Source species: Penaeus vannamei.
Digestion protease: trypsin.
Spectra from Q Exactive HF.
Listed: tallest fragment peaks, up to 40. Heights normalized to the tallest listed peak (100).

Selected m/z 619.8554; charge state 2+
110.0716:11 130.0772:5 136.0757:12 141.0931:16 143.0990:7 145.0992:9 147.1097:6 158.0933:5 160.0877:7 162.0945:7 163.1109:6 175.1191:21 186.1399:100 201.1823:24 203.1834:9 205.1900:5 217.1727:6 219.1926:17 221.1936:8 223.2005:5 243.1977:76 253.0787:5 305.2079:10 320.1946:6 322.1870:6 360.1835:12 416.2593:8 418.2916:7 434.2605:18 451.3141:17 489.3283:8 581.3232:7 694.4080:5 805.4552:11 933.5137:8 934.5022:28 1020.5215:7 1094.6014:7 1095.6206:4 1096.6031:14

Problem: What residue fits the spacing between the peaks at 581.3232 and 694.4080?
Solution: Spacing 113.0848 -> leucine or isoleucine (L/I), residue mass 113.0841.

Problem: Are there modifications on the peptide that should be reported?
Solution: Yep: an iTRAQ 8-plex tag on the N-terminus.

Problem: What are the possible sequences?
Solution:
#1 [iTRAQ8plex]-EFIEQIR	0.99

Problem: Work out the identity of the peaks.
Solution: 158.0933 [y1-NH3], 175.1191 [y1], 416.2593 [y3], 581.3232 [b2], 694.4080 [b3], 805.4552 [y6]

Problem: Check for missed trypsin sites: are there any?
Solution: The peptide contains none.

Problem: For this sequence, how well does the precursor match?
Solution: Compared with the calculated m/z (619.8559), the error amounts to -0.9 ppm.